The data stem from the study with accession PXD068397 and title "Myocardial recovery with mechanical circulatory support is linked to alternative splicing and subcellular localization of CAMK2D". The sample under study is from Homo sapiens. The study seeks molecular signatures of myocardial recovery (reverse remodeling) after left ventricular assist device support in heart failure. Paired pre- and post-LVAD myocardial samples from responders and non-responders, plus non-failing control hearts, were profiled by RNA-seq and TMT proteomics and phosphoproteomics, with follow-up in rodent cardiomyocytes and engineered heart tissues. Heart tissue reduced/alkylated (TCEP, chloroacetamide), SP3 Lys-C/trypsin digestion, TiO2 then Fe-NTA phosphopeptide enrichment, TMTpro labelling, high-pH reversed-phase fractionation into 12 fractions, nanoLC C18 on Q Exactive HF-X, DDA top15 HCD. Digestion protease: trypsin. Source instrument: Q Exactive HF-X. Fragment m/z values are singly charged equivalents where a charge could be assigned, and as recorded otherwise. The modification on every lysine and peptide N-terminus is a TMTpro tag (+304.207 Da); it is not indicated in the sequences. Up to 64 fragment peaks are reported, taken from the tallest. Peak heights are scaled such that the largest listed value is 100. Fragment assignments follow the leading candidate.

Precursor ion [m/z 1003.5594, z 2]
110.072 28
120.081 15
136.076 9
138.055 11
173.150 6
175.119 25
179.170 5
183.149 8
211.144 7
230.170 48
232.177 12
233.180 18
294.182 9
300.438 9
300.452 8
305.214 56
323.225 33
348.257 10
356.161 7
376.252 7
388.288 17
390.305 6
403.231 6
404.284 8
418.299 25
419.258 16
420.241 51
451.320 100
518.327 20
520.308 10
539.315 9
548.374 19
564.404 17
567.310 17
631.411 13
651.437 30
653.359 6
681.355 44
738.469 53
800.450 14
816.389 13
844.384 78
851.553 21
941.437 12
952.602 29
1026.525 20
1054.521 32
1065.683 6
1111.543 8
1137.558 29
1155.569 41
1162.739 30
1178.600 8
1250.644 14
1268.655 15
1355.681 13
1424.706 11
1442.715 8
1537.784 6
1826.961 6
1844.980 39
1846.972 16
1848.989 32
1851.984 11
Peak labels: y1 451.320 | b4 844.384 | intact tag 305.214 | y4 738.469 | b1 420.241 | b3 681.355 | b7 1155.569 | b6 1054.521 | y8 1162.739 | y3 651.437 | b7-H2O 1137.558 | y6 952.602 | y5 851.553 | a6 1026.525 | b2 567.310 | y2 564.404 | imm F 120.081 | b8 1268.655 | b8-H2O 1250.644 | a4 816.389 | b9 1355.681 | b5 941.437 | b10-H2O 1424.706 | a2 539.315 | internal PL-CO 183.149 | b10 1442.715 | internal PL 211.144 | a3 653.359 | y7 1065.683 | b11-H2O 1537.784
Ranked matches:
#1 DFNM[Dioxidation]PLTISSLK (prob. 90%)
Mods: dioxidation on M4; Chemical formula: C77[13C]14H150N16[15N]4O27S; From protein: PDZ and LIM domain protein 5 (PDLIM5, Q96HC4); Position in protein: 23-34; Organism: Homo sapiens; Measured neutral mass: 2005.104 Da